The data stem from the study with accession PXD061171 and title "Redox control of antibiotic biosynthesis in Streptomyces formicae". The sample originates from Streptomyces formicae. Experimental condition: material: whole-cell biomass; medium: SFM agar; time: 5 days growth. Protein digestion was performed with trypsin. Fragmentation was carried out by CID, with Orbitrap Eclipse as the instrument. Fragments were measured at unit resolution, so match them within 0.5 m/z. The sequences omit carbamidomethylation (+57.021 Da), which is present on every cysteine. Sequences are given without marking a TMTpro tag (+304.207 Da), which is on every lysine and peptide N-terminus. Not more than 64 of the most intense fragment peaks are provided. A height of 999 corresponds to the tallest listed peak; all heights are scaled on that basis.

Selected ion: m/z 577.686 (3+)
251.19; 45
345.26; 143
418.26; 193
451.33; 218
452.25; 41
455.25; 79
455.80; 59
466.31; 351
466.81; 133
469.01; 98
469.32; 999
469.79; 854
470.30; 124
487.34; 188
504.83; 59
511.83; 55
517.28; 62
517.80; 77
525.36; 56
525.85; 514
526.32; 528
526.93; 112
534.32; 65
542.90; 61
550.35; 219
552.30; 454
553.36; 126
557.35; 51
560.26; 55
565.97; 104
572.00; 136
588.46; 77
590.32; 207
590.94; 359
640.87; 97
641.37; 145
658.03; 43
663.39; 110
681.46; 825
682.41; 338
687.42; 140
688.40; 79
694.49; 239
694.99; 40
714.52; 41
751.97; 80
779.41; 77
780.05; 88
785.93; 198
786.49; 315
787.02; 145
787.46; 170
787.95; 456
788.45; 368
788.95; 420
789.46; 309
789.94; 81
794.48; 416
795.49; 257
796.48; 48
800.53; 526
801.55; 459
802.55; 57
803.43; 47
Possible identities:
1. PVWLHIETK (99%)
Mods: only the fixed ones; Elemental formula: C70[13C]14H133N15[15N]4O19; Calculated mass: 1730.0376 Da; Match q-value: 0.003; Organism: Streptomyces formicae
What each peak is: 469.32: b5++, 681.46: y3, 526.32: b6++, 800.53: b4, 552.30: y2, 794.48: y4, 466.31: y5++, 682.41: y3 isotope, 795.49: y4 isotope, 451.33: y1, 590.32: b7++, 641.37: b8++, 687.42: b3, 572.00: p-H2O+++, 553.36: y2 isotope, 663.39: y3-H2O, 688.40: b3 isotope, 534.32: y2-H2O, 452.25: y1 isotope